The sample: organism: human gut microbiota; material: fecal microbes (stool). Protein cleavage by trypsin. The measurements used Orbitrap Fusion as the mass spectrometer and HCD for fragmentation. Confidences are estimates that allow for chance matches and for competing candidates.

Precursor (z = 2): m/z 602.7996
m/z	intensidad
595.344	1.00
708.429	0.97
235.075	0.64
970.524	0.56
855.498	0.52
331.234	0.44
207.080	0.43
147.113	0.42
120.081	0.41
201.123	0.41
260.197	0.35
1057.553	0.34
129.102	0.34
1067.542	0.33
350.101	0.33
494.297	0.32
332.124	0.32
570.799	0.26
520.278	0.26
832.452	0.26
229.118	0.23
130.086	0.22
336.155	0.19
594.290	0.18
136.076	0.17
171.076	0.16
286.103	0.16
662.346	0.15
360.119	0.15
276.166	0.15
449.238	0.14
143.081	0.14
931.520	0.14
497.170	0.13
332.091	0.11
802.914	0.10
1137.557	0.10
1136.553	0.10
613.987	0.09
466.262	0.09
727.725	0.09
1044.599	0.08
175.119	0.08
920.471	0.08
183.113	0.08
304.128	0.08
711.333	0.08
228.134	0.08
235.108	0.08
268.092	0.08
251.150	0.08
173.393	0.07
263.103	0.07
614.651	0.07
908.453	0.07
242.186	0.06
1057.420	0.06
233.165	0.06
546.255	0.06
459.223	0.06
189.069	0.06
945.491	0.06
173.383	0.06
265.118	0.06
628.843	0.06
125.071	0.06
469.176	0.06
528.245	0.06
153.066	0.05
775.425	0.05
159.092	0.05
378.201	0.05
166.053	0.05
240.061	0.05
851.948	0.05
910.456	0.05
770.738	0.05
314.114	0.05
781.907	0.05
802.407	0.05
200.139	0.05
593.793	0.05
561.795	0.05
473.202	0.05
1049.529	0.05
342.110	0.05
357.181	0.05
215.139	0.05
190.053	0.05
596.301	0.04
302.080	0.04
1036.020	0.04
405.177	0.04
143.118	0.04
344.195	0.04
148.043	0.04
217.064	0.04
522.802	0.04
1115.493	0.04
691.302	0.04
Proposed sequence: M(ox)SDFLTYALK
Confidence: 0.99
Modifications: oxidation on M1 | Error: +0.1 ppm | Cleavages seen: 9 of 9 | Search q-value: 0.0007 | Precursor neutral mass: 1203.585 Da | Order taken from the database: none
What each peak is: 120.081 -> imm(F); 129.102 -> y(1)-18; 130.086 -> y(1)-17; 136.076 -> imm(Y); 147.113 -> y(1); 171.076 -> b(2)-64; 207.080 -> a(2); 215.139 -> internal LT; 217.064 -> b(2)-18; 235.075 -> b(2); 235.108 -> internal YA; 242.186 -> y(2)-18; 260.197 -> y(2); 263.103 -> internal DF; 265.118 -> internal TY; 286.103 -> b(3)-64; 331.234 -> y(3); 332.091 -> b(3)-18; 336.155 -> internal TYA; 350.101 -> b(3); 378.201 -> internal LTY; 449.238 -> internal LTYA; 469.176 -> a(4); 494.297 -> y(4); 497.170 -> b(4); 520.278 -> y(9)-18^2; 546.255 -> b(5)-64; 570.799 -> p-64^2; 593.793 -> p-18^2; 594.290 -> p-17^2; 595.344 -> y(5); 708.429 -> y(6); 855.498 -> y(7); 970.524 -> y(8); 1057.553 -> y(9)